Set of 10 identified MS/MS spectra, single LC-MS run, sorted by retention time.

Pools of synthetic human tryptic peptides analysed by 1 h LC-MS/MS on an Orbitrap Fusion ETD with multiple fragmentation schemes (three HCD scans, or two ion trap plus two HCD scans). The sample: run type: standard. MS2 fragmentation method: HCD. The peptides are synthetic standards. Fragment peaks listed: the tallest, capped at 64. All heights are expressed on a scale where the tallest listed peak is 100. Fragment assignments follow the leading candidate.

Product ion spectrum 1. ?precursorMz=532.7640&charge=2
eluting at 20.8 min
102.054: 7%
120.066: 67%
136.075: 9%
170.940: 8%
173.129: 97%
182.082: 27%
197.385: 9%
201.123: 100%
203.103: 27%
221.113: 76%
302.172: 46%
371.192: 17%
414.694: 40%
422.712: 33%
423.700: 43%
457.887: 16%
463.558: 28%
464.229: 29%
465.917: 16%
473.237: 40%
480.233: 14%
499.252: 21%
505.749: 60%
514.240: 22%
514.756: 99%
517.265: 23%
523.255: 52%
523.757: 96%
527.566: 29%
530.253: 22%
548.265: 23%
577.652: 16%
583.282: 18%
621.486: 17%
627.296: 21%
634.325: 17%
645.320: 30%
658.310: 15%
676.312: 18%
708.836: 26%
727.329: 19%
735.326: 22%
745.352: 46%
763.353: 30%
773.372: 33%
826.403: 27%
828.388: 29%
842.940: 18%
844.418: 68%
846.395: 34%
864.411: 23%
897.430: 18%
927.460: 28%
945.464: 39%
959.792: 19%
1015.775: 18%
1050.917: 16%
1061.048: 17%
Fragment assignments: 120.066 = y1 +T; 221.113 = y2 +T; 548.265 = y5 +QQA; 763.353 = y8 +SGA; 864.411 = y9 +T; 201.123 = b2 +SL; 302.172 = b3 +T; 517.265 = b6 +SGA; 645.320 = b7 +Q; 773.372 = b8 +Q; 844.418 = b9 +A; 945.464 = b10 +T; 102.054 = y1-H2O; 203.103 = y2-H2O; 530.253 = y5-H2O; 658.310 = y7-H2O; 745.352 = y8-H2O; 846.395 = y9-H2O; 371.192 = b4-H2O; 499.252 = b6-H2O; 826.403 = b9-H2O; 927.460 = b10-H2O; 173.129 = a2; 523.757 = p-H2O 2+
Putative IDs:
1. SLTSGAQQATT	99%
Chemical formula: C42H73N13O19
Calculated monoisotopic mass: 1063.5146 Da
Error: -1.1 ppm
Bond coverage: 7 of 10

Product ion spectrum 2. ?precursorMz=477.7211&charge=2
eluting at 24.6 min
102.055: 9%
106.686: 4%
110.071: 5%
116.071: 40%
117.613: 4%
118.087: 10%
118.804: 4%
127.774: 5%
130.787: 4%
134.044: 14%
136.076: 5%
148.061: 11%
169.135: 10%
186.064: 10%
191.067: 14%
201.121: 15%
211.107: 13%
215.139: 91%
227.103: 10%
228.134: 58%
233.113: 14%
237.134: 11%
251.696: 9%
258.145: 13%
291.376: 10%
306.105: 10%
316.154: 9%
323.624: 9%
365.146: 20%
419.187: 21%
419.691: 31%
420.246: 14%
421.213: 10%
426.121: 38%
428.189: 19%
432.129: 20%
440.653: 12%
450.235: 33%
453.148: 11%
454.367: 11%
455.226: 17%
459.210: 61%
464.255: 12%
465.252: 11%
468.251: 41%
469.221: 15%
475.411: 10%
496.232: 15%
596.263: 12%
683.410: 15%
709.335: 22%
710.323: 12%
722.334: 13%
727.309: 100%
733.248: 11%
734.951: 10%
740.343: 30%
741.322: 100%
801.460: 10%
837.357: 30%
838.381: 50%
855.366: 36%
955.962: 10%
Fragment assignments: 118.087 = y1 +V; 233.113 = y2 +D; 459.210 = y4 +PE; 596.263 = y5 +H; 727.309 = y6 +M; 855.366 = y7 +Q; 428.189 = y7 2+; 228.134 = b2 +VQ; 496.232 = b4 +MH; 722.334 = b6 +PE; 837.357 = b7 +D; 419.187 = b7 2+; 211.107 = b2-NH3; 102.055 = imm. E; 110.071 = imm. H
Putative IDs:
1. VQMHPEDV	99%
Chemical formula: C40H63N11O14S
Calculated monoisotopic mass: 953.4277 Da
Error: -0.0 ppm
Bond coverage: 6 of 7

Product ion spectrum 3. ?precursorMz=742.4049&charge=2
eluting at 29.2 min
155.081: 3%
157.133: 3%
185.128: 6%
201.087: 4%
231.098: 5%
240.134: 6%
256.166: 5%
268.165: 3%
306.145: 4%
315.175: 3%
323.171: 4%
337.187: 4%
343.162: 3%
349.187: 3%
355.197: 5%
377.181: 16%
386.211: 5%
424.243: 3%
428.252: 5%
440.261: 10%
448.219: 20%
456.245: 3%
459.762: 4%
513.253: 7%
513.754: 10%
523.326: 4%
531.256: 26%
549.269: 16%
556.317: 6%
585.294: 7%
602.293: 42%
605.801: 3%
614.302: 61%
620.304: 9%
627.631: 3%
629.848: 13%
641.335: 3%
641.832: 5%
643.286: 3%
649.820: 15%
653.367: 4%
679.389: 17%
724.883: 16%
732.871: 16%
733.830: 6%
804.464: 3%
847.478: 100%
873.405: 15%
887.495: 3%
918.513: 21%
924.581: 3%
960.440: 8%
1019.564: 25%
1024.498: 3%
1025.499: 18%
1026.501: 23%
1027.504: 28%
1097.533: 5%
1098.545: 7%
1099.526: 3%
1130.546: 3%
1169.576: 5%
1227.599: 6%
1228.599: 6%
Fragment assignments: 440.261 = y4; 679.389 = y7 +PAA; 847.478 = y9 +PA; 424.243 = y9 2+; 918.513 = y10 +A; 459.762 = y10 2+; 1019.564 = y11 +T; 629.848 = y14 2+ +PAA; 323.171 = b3 +QPP; 306.145 = b3-NH3; 377.181 = b4-NH3; 448.219 = b5-NH3; 549.269 = b6-NH3; 620.304 = b7-NH3; 240.134 = PAA internal; 337.187 = PPAA internal
Putative IDs:
1. QPPAATAPAPAAPAPR	90%
Chemical formula: C66H106N20O19
Calculated monoisotopic mass: 1482.7943 Da
Error: +0.6 ppm
Bond coverage: 7 of 15

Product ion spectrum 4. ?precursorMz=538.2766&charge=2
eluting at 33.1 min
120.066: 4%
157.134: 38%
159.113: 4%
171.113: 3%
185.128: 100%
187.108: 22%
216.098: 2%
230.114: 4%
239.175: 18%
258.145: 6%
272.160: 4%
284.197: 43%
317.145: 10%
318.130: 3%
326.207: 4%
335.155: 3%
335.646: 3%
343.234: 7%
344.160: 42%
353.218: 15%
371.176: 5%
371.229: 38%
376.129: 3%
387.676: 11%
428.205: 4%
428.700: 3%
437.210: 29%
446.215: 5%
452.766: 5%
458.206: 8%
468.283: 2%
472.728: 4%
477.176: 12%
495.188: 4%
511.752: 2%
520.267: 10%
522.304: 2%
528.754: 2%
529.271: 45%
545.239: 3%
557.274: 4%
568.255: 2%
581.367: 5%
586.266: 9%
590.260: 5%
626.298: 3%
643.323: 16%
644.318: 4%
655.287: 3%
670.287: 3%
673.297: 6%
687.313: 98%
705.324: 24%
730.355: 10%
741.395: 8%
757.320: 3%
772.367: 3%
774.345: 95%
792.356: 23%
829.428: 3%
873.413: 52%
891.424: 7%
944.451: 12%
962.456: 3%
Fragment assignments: 120.066 = y1 +T; 335.155 = y3 +SQ; 495.188 = y4 +C[Carbamidomethyl]; 705.324 = y6 +PL; 792.356 = y7 +S; 891.424 = y8 +V; 962.456 = y9 +A; 185.128 = b2 +LA; 284.197 = b3 +V; 371.229 = b4 +S; 468.283 = b5 +P; 581.367 = b6 +L; 741.395 = b7 +C[Carbamidomethyl]; 230.114 = y2-H2O; 317.145 = y3-H2O; 318.130 = y3-NH3; 477.176 = y4-H2O; 590.260 = y5-H2O; 687.313 = y6-H2O; 774.345 = y7-H2O; 873.413 = y8-H2O; 944.451 = y9-H2O; 353.218 = b4-H2O; 157.134 = a2; 343.234 = a4; 529.271 = p-H2O 2+; 159.113 = VS-CO internal; 171.113 = AV internal; 187.108 = VS internal; 216.098 = SQ internal; 258.145 = AVS internal; 371.176 = PLC[Carbamidomethyl] internal; 376.129 = C[Carbamidomethyl]SQ internal; 458.206 = SPLC[Carbamidomethyl] internal; 586.266 = PLC[Carbamidomethyl]SQ internal
Putative IDs:
1. LAVSPLC[Carbamidomethyl]SQT	99%
Chemical formula: C45H78N12O16S
Calculated monoisotopic mass: 1074.5379 Da
Error: +0.7 ppm
Bond coverage: 8 of 9

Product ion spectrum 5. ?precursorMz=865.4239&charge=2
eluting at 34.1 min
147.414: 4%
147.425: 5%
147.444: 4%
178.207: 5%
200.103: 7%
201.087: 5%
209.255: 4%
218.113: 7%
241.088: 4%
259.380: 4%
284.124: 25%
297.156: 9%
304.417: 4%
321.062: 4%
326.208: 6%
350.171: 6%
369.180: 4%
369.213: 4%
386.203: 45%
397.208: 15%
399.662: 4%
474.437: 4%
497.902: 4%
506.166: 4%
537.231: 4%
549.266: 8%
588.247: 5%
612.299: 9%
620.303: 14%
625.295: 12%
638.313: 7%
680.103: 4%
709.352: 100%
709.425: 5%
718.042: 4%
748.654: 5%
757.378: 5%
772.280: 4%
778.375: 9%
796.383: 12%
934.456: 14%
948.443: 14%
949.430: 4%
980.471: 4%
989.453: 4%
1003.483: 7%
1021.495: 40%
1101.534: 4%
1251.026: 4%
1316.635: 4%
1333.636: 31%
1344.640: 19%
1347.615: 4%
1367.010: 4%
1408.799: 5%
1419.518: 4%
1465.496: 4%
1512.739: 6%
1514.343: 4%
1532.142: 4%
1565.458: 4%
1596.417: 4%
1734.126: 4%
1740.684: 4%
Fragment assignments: 218.113 = y2 +QA; 386.203 = y4 +PA; 612.299 = y6 +PE; 709.352 = y7 +P; 934.456 = y9 +PQ; 1333.636 = y14; 284.124 = b3 +DPA; 397.208 = b4 +L; 638.313 = b7 +PGS; 796.383 = b9 +SA; 1021.495 = b11 +PQ; 1344.640 = b14 +PPE; 1512.739 = b16 +PA; 200.103 = y2-H2O; 201.087 = y2-NH3; 369.180 = y4-NH3; 620.303 = b7-H2O; 778.375 = b9-H2O; 1003.483 = b11-H2O; 369.213 = a4; 297.156 = APQ internal; 549.266 = PQPPE internal
Putative IDs:
1. DPALPGSSAPQPPEPAQA	90%
Chemical formula: C75H116N20O27
Calculated monoisotopic mass: 1728.8319 Da
Error: +0.8 ppm
Bond coverage: 8 of 17

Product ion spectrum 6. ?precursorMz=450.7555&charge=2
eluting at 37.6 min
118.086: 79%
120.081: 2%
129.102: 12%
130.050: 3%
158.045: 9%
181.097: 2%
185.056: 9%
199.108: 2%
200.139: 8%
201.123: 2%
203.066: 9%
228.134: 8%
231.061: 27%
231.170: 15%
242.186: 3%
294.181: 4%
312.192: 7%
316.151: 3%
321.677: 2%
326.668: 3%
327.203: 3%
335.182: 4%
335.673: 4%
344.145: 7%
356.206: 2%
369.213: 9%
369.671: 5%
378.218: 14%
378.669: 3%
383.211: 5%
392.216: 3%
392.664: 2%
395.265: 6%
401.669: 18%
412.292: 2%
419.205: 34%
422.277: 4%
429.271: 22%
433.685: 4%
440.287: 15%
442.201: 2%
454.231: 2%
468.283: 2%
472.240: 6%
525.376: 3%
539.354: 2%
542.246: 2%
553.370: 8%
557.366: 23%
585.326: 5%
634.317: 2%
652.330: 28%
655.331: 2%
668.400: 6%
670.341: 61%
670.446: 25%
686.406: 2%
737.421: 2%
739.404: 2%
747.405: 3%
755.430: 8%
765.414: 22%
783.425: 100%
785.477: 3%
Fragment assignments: 118.086 = y1 +V; 231.170 = y2 +L; 429.271 = y4 +PT; 557.366 = y5 +K; 670.446 = y6 +L; 785.477 = y7 +D; 231.061 = b2 +DD; 344.145 = b3 +L; 472.240 = b4 +K; 670.341 = b6 +PT; 335.673 = b6 2+; 783.425 = b7 +L; 392.216 = b7 2+; 539.354 = y5-H2O; 454.231 = b4-H2O; 652.330 = b6-H2O; 326.668 = b6-H2O 2+; 765.414 = b7-H2O; 383.211 = b7-H2O 2+; 203.066 = a2; 316.151 = a3; 755.430 = a7; 181.097 = PT-H2O internal; 199.108 = PT internal; 242.186 = LK internal; 294.181 = PTL-H2O internal; 312.192 = PTL internal; 327.203 = KPT internal; 440.287 = LKPT internal
Putative IDs:
1. DDLKPTLV	99%
Chemical formula: C40H69N9O14
Calculated monoisotopic mass: 899.4964 Da
Error: +0.1 ppm
Bond coverage: 6 of 7

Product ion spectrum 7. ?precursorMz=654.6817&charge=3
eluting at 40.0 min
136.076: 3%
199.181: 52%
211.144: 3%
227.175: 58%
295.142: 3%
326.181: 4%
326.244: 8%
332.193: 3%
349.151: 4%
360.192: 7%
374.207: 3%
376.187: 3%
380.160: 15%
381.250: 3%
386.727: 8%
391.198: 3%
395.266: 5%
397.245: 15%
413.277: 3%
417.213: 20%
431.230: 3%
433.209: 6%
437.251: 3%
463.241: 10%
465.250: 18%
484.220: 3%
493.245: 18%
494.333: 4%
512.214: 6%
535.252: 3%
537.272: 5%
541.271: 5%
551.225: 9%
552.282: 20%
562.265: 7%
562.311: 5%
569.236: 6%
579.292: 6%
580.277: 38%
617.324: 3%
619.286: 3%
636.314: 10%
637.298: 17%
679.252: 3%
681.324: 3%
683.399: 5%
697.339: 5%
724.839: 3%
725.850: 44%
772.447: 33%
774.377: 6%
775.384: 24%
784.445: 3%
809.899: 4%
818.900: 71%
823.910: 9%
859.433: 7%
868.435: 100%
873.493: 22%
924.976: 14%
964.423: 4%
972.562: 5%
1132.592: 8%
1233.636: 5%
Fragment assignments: 326.181 = y3 +HVA; 463.241 = y4 +H; 562.311 = y5 +V; 772.447 = y7 +PI; 386.727 = y7 2+; 873.493 = y8 +T; 437.251 = y8 2+; 972.562 = y9 +V; 1132.592 = y10 +C[Carbamidomethyl]; 1233.636 = y11 +T; 617.324 = y11 2+; 697.339 = y12 2+ +C[Carbamidomethyl]; 725.850 = y13 2+ +G; 775.384 = y14 2+ +V; 818.900 = y15 2+ +S; 868.435 = y16 2+ +V; 579.292 = y16 3+; 924.976 = y17 2+ +L; 227.175 = b2 +IL; 326.244 = b3 +V; 413.277 = b4 +S; 809.899 = y15-H2O 2+; 859.433 = y16-H2O 2+; 395.266 = b4-H2O; 494.333 = b5-H2O; 199.181 = a2; 211.144 = PI internal; 683.399 = PIVHHV internal
Putative IDs:
1. ILVSVGC[Carbamidomethyl]TC[Carbamidomethyl]VTPIVHHVA	99%
Chemical formula: C86H144N24O24S2
Calculated monoisotopic mass: 1961.0227 Da
Error: +0.3 ppm
Bond coverage: 14 of 17

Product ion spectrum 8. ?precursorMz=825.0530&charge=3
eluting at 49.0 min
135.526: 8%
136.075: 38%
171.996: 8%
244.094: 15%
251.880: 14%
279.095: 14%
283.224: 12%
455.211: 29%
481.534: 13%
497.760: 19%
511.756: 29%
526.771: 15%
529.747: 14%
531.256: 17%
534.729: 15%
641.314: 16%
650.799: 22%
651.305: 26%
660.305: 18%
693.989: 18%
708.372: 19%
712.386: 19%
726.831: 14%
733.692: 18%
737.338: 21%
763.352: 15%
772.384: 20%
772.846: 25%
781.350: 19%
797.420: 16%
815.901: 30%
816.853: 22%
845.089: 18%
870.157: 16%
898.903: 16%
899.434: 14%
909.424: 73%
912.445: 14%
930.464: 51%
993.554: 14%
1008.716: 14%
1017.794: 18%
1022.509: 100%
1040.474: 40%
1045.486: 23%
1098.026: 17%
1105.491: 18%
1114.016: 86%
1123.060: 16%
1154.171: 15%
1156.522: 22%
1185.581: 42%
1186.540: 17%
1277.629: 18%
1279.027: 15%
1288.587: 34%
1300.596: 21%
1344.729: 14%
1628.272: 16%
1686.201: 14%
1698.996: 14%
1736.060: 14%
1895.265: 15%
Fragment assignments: 531.256 = y4; 772.384 = y6 +LQ; 930.464 = y8 +GT; 1045.486 = y9 +D; 1288.587 = y11 +DQ; 909.424 = b7; 455.211 = b7 2+; 1022.509 = b8 +I; 511.756 = b8 2+; 1185.581 = b9 +Y; 1300.596 = b10 +D; 650.799 = b10 2+; 1040.474 = b17 2+; 1114.016 = b18 2+ +F; 641.314 = y5-H2O; 912.445 = y8-H2O; 1156.522 = y10-NH3; 763.352 = b6-NH3; 898.903 = b15-H2O 2+; 1105.491 = b18-NH3 2+; 244.094 = DQ internal; 279.095 = YD internal; 136.075 = imm. Y; 651.305 = b10 2+ M+1
Putative IDs:
1. NTQHLWEIYDQDGTLQHFID	99%
Chemical formula: C111H157N29O36
Calculated monoisotopic mass: 2472.1346 Da
Error: +1.0 ppm
Bond coverage: 10 of 19

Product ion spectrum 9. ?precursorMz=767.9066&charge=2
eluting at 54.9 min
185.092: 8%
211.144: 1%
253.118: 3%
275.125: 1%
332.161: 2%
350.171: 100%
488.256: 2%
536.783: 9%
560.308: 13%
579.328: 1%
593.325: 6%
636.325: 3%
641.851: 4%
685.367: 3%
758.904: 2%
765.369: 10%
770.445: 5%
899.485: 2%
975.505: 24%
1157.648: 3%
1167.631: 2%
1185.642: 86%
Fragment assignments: 253.118 = y2 +SF; 350.171 = y3 +P; 560.308 = y5 +PI; 770.445 = y7 +PL; 899.485 = y8 +E; 275.125 = b2 +HH; 636.325 = b5 +TFL; 765.369 = b6 +E; 975.505 = b8 +PL; 488.256 = b8 2+; 536.783 = b9 2+ +P; 1185.642 = b10 +I; 593.325 = b10 2+; 641.851 = b11 2+ +P; 685.367 = b12 2+ +S; 332.161 = y3-H2O; 1167.631 = b10-H2O; 1157.648 = a10; 758.904 = p-H2O 2+; 185.092 = PS internal; 211.144 = PL internal
Putative IDs:
1. HHTFLEPLPIPSF	99%
Chemical formula: C75H107N17O18
Calculated monoisotopic mass: 1533.7980 Da
Error: +0.4 ppm
Bond coverage: 8 of 12

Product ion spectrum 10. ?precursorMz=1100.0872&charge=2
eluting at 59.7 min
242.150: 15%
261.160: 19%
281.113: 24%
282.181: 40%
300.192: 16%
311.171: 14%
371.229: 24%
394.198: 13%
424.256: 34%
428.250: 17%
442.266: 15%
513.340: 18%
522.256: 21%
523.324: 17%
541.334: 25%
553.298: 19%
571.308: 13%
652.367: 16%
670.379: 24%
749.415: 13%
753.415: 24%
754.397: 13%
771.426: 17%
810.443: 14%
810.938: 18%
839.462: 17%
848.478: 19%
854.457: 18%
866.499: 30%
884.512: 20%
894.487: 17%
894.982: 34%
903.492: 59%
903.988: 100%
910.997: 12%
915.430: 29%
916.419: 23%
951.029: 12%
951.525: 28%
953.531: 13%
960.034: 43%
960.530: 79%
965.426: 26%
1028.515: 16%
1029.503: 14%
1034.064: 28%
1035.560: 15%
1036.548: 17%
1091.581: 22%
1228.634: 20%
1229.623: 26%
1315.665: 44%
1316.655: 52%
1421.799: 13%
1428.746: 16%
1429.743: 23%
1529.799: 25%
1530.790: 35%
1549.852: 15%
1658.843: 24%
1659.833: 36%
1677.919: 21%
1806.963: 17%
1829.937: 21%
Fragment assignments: 281.113 = y2 +FD; 394.198 = y3 +L; 522.256 = y4 +Q; 915.430 = y7 +HQQ; 1028.515 = y8 +L; 1228.634 = y10 +SL; 1315.665 = y11 +S; 1428.746 = y12 +L; 1529.799 = y13 +T; 1658.843 = y14 +E; 300.192 = b3 +VSL; 371.229 = b4 +A; 428.250 = b5 +G; 541.334 = b6 +L; 670.379 = b7 +E; 771.426 = b8 +T; 884.512 = b9 +L; 1421.799 = b14; 1549.852 = b15 +Q; 1677.919 = b16 +Q; 839.462 = b16 2+; 903.492 = b17 2+ +Q; 960.034 = b18 2+ +L; 282.181 = b3-H2O; 523.324 = b6-H2O; 652.367 = b7-H2O; 753.415 = b8-H2O; 866.499 = b9-H2O; 953.531 = b10-H2O; 894.487 = b17-H2O 2+; 894.982 = b17-NH3 2+; 951.029 = b18-H2O 2+; 951.525 = b18-NH3 2+; 513.340 = a6; 1091.581 = p-NH3 2+; 242.150 = QL internal; 261.160 = LF internal; 903.988 = b17 2+ M+1; 960.530 = b18 2+ M+1; 1429.743 = y12 M+1; 1530.790 = y13 M+1; 1659.833 = y14 M+1
Putative IDs:
1. VSLAGLETLSSLLHQQQLFD	99%
Chemical formula: C98H159N25O32
Calculated monoisotopic mass: 2198.1583 Da
Error: +0.7 ppm
Bond coverage: 15 of 19